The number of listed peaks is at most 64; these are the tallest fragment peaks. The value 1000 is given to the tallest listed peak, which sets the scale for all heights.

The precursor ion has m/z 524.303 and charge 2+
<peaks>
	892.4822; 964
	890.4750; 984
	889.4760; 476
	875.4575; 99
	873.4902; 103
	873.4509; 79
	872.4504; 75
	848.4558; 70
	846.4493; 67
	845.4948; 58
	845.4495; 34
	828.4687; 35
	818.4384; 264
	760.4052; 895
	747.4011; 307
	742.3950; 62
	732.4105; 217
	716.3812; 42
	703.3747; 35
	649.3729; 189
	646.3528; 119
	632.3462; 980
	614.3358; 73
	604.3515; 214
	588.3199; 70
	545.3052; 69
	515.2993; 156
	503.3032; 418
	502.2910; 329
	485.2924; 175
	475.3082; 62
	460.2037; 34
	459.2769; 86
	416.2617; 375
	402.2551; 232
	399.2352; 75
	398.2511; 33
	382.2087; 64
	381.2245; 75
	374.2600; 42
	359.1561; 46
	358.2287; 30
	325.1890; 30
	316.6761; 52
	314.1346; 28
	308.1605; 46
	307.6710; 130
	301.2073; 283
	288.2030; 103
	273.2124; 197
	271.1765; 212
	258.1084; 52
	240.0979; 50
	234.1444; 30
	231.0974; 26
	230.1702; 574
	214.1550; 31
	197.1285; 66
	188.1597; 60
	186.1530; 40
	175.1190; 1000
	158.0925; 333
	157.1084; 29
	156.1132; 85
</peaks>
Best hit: [TMT6plex]-ATTEQLR [confident]
Modified residues: a TMT 6/10/11-plex tag on the N-terminus
Formula: C41[13C]4H79N12[15N]O15
Monoisotopic mass: 1046.5923 Da
Share of listed intensity explained: 62%
Bonds covered: 6 of 6
Species: Drosophila melanogaster
Explained peaks:
- 157.1084: y1-H2O
- 158.0925: y1-NH3
- 175.1190: y1
- 230.1702: cleaved tag
- 231.0974: internal-TE
- 240.0979: internal-EQ-H2O
- 258.1084: internal-EQ
- 271.1765: y2-NH3
- 273.2124: a1
- 288.2030: y2
- 301.2073: b1
- 359.1561: internal-TEQ
- 374.2600: a2
- 398.2511: y3-H2O
- 399.2352: y3-NH3
- 402.2551: b2
- 416.2617: y3
- 460.2037: internal-TTEQ
- 475.3082: a3
- 485.2924: b3-H2O
- 503.3032: b3
- 515.2993: prec-H2O²⁺
- 545.3052: y4
- 604.3515: a4
- 614.3358: b4-H2O
- 632.3462: b4
- 646.3528: y5
- 732.4105: a5
- 742.3950: b5-H2O
- 747.4011: y6
- 760.4052: b5
- 845.4948: a6
- 873.4902: b6

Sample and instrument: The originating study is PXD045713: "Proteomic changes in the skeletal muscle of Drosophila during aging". The material is from Drosophila melanogaster. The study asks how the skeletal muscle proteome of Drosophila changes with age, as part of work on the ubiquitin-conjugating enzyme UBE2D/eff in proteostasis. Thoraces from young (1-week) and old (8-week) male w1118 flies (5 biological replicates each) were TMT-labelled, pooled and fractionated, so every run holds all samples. Conditions of this sample: run type: fraction series; strain: w1118; material: thorax (skeletal muscle), male; mixed conditions: age 1 week and 8 weeks; fraction: 4. Peptides were generated by digestion with trypsin. Fragmentation was carried out by HCD, with Orbitrap Fusion as the instrument.